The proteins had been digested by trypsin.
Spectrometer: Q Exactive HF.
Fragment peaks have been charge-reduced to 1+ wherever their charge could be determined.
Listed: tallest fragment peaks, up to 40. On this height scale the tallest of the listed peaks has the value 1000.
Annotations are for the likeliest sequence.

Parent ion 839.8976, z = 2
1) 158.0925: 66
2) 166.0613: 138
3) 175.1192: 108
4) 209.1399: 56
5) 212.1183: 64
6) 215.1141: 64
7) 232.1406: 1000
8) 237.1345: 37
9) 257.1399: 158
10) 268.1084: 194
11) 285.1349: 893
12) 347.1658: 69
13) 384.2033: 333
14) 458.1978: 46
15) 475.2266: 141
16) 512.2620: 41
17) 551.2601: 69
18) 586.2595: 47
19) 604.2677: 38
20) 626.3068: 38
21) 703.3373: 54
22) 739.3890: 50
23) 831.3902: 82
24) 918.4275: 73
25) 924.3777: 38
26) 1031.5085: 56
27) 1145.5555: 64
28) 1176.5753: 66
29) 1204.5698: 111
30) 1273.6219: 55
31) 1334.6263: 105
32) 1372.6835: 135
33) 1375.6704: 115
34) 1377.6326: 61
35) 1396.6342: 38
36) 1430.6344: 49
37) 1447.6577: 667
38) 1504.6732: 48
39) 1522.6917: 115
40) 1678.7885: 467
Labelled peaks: none
Candidate: not identified